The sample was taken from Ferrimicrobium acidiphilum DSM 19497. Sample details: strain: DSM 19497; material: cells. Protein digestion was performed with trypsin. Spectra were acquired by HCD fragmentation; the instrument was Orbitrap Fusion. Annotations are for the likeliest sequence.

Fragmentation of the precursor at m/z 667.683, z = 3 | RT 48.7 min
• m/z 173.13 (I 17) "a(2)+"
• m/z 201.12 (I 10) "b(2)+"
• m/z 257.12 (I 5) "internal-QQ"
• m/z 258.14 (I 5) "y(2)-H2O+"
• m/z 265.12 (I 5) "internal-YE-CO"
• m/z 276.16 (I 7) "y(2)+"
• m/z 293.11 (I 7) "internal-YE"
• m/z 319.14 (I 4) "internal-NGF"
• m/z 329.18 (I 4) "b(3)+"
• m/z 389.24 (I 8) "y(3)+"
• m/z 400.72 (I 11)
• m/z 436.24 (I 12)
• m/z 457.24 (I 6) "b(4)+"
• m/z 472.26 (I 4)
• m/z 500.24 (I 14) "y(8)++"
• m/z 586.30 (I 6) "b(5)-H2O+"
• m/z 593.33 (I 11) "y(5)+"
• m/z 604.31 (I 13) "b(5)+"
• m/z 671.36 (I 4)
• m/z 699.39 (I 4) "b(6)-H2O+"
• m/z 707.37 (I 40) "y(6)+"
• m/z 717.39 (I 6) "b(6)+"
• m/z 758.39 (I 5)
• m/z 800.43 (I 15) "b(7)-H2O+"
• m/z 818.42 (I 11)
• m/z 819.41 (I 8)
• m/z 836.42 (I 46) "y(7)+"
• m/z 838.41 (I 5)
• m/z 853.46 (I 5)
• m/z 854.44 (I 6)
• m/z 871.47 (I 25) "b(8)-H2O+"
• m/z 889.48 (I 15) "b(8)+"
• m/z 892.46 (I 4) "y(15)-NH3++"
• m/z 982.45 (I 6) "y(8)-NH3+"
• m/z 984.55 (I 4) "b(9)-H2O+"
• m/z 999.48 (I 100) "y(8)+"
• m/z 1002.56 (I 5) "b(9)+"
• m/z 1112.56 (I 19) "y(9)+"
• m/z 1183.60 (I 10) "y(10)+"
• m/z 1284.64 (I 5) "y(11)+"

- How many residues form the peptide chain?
  17 residues.

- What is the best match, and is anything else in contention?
  1. TVQQFLTAIYENGFIEK: 99%

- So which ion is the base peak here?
  The ion at m/z 999.48 is y(8)+, corresponding to the last 8 residues (YENGFIEK), charge 1+.

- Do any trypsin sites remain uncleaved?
  The peptide contains none.

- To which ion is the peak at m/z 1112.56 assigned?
  Identity of m/z 1112.56: y(9)+ - the last 9 residues (IYENGFIEK), charge 1+.